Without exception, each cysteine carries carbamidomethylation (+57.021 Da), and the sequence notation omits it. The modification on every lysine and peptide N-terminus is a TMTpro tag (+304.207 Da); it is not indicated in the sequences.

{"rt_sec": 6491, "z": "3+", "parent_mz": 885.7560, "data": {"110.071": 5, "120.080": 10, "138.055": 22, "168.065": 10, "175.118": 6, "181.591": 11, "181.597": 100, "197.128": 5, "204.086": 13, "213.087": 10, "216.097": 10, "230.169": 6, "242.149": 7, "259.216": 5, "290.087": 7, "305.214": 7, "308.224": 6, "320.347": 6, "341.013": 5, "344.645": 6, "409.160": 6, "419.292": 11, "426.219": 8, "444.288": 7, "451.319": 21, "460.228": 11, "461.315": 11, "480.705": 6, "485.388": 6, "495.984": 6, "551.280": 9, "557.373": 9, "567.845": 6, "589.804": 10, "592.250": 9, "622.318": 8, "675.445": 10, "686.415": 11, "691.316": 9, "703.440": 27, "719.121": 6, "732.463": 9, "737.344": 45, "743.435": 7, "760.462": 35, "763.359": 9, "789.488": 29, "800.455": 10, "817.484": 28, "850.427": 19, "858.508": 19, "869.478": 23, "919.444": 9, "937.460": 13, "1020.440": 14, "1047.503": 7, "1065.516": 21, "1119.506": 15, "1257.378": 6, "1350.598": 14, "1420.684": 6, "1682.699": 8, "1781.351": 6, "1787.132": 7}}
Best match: MDADLSQLQTEVEEAVQECR
Assignment confidence: 99%
Mass error: -1.0 ppm | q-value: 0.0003 | From protein: Myosin-7 (Myh7, Q91Z83) | Protein positions: 1730-1749 | Taxon: Mus musculus
Interpreted peaks: {"175.118": "y1+", "305.214": "whole tag", "551.280": "b2+", "592.250": "y4+", "622.318": "b3+", "691.316": "y5+", "737.344": "b4+", "850.427": "b5+", "919.444": "b6-H2O+", "937.460": "b6+", "1020.440": "y8+", "1047.503": "b7-H2O+", "1065.516": "b7+", "1119.506": "y9+"}

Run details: The origin of the sample is Mus musculus. The sample: strain: Collaborative Cross strains (mixed in multiplex); material: heart; treatment: fasted 6 hours; extract: Fe-NTA phosphopeptide enrichment; multiplexed samples: male and female mice of 58 Collaborative Cross strains plus pooled reference. The digestion used trypsin. Note that fragmentation was by HCD.